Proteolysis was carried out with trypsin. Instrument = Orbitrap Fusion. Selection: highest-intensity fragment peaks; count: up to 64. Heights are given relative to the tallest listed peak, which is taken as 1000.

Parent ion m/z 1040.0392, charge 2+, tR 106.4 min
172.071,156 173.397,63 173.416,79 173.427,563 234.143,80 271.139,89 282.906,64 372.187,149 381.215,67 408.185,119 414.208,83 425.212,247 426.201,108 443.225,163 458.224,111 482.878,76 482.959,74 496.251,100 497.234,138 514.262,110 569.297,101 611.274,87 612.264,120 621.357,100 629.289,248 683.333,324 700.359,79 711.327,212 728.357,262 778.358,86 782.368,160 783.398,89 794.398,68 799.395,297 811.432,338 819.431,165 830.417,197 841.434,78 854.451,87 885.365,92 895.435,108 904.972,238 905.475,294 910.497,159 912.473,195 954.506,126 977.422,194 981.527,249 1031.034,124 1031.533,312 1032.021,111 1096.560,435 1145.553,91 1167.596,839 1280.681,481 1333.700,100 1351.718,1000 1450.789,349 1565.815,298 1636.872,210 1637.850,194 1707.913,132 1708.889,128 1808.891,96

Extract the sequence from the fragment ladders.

The precursor at m/z 1040.0392 with charge 2+ has a neutral mass of 2078.064 Da.

In the y series, reading runs from the C-terminus and begins at water plus a proton (19.018):
y2 234.143: +215.125 = perhaps K + S (order unknown)
y3 381.215: +147.072 = F
y5 569.297: +188.082 = perhaps S + T (order unknown)
y6 683.333: +114.036 = N
y7 811.432: +128.099 = K
y8 910.497: +99.065 = V
y9 981.527: +71.030 = A
y10 1096.560: +115.033 = D
y11 1167.596: +71.036 = A
y12 1280.681: +113.085 = L/I
y13 1351.718: +71.037 = A
y14 1450.789: +99.071 = V
y15 1565.815: +115.026 = D
From the final y ion to the whole peptide (MH+): 513.26 = residues not identified by this step

Take a proton (1.007) as the start and read the b series from the N-terminus:
b2 172.071: +171.064 = perhaps G + N (order unknown)
b3 271.139: +99.068 = V
b4 372.187: +101.048 = T
b5 443.225: +71.038 = A
b6 514.262: +71.037 = A
b7 629.289: +115.027 = D
b8 728.357: +99.068 = V
b9 799.395: +71.038 = A
b10 912.473: +113.078 = L/I

That gives {171.064}VTAADVALADAVKN{188.082}F{215.125}; these steps do not settle the rest. Each L may be isoleucine.

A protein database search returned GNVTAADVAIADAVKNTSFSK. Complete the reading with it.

GN accounts for the 171.064 gap (calc. 171.064).
TS accounts for the 188.082 gap (calc. 188.080).
SK accounts for the 215.125 gap (calc. 215.127).
Its calculated mass is 2078.064 Da, and the precursor gives 2078.064.

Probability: 99%
Peak assignments:
- 1351.718: y13
- 1167.596: y11
- 1280.681: y12
- 1096.560: y10
- 1450.789: y14
- 811.432: y7
- 683.333: y6
- 1031.533: precursor-NH3++
- 1565.815: y15
- 799.395: b9
- 905.475: y18++ iso1
- 728.357: b8
- 981.527: y9
- 629.289: b7
- 425.212: b5-H2O
- 904.972: y18++
- 711.327: b8-NH3
- 912.473: b10
- 443.225: b5
- 782.368: b9-NH3
- 910.497: y8
- 172.071: b2
- 372.187: b4
- 497.234: b6-NH3
- 954.506: y19++
- 1031.034: precursor-H2O++
- 612.264: b7-NH3
- 514.262: b6
- 426.201: b5-NH3
- 569.297: y5
- 496.251: b6-H2O
- 1333.700: y13-H2O
- 271.139: b3
- 611.274: b7-H2O
- 854.451: y17++
- 234.143: y2
- 700.359: a8
- 794.398: y7-NH3
- 381.215: y3